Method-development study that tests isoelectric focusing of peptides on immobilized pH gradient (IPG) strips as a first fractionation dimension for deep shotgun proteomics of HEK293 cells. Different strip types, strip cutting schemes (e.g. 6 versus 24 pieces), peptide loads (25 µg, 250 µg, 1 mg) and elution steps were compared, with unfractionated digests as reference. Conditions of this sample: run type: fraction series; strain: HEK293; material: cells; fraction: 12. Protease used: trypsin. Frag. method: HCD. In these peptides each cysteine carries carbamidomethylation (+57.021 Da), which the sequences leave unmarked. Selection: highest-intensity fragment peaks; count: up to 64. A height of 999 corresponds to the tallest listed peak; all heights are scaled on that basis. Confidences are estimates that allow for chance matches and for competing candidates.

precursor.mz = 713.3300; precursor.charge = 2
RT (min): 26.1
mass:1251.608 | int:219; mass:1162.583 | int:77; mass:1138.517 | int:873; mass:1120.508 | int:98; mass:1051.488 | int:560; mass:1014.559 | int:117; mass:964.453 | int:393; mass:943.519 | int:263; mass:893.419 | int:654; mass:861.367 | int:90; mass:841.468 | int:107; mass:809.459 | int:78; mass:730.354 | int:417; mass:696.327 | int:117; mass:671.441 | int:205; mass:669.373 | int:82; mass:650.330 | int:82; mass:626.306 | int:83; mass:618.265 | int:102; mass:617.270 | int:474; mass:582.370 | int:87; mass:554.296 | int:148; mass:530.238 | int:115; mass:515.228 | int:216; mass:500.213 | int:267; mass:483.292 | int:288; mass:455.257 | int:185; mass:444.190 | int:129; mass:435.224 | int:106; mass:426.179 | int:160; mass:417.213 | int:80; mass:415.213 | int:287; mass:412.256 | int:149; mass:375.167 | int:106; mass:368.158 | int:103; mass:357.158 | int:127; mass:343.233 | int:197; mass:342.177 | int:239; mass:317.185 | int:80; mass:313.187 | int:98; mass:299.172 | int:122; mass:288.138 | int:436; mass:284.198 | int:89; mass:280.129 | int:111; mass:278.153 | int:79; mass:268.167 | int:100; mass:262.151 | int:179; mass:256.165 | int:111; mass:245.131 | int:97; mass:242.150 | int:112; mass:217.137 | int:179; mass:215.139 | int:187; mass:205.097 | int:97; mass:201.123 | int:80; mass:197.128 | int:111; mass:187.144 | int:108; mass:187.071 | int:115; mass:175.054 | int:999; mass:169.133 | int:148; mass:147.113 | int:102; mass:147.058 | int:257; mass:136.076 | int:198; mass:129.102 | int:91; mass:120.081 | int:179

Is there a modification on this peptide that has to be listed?
Yes, namely carbamylation on the N-terminus.

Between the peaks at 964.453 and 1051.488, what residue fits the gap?
The gap amounts to 87.035; the matching residue is serine (S) at residue mass 87.032.

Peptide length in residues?
Peptide length = 12 residues.

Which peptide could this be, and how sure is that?
[+43.0058]-MLSSAYISDHMK
Confidence in the match: 0.99

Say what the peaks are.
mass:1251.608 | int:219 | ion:y_11; mass:1162.583 | int:77 | ion:?; mass:1138.517 | int:873 | ion:y_10; mass:1120.508 | int:98 | ion:y_10-18; mass:1051.488 | int:560 | ion:y_9; mass:1014.559 | int:117 | ion:?; mass:964.453 | int:393 | ion:y_8; mass:943.519 | int:263 | ion:?; mass:893.419 | int:654 | ion:y_7; mass:861.367 | int:90 | ion:?; mass:841.468 | int:107 | ion:?; mass:809.459 | int:78 | ion:?; mass:730.354 | int:417 | ion:y_6; mass:696.327 | int:117 | ion:?; mass:671.441 | int:205 | ion:?; mass:669.373 | int:82 | ion:?; mass:650.330 | int:82 | ion:?; mass:626.306 | int:83 | ion:y_11(2+); mass:618.265 | int:102 | ion:?; mass:617.270 | int:474 | ion:y_5; mass:582.370 | int:87 | ion:?; mass:554.296 | int:148 | ion:?; mass:530.238 | int:115 | ion:y_4; mass:515.228 | int:216 | ion:b_5-18; mass:500.213 | int:267 | ion:?; mass:483.292 | int:288 | ion:?; mass:455.257 | int:185 | ion:?; mass:444.190 | int:129 | ion:b_4-18; mass:435.224 | int:106 | ion:int. SAYI; mass:426.179 | int:160 | ion:?; mass:417.213 | int:80 | ion:?; mass:415.213 | int:287 | ion:y_3; mass:412.256 | int:149 | ion:?; mass:375.167 | int:106 | ion:b_3; mass:368.158 | int:103 | ion:?; mass:357.158 | int:127 | ion:b_3-18; mass:343.233 | int:197 | ion:?; mass:342.177 | int:239 | ion:?; mass:317.185 | int:80 | ion:?; mass:313.187 | int:98 | ion:?; mass:299.172 | int:122 | ion:?; mass:288.138 | int:436 | ion:b_2; mass:284.198 | int:89 | ion:?; mass:280.129 | int:111 | ion:?; mass:278.153 | int:79 | ion:y_2; mass:268.167 | int:100 | ion:?; mass:262.151 | int:179 | ion:?; mass:256.165 | int:111 | ion:?; mass:245.131 | int:97 | ion:?; mass:242.150 | int:112 | ion:?; mass:217.137 | int:179 | ion:?; mass:215.139 | int:187 | ion:?; mass:205.097 | int:97 | ion:?; mass:201.123 | int:80 | ion:int. LS; mass:197.128 | int:111 | ion:?; mass:187.144 | int:108 | ion:?; mass:187.071 | int:115 | ion:?; mass:175.054 | int:999 | ion:b_1; mass:169.133 | int:148 | ion:?; mass:147.113 | int:102 | ion:y_1; mass:147.058 | int:257 | ion:a_1; mass:136.076 | int:198 | ion:imm. Y; mass:129.102 | int:91 | ion:y_1-18; mass:120.081 | int:179 | ion:?

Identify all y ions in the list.
y1, y2, y3, y4, y5, y6, y7, y8, y9, y10 and y11.

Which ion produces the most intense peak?
The peak at m/z 175.054 belongs to b_1, i.e. the first residue (M), charge 1+.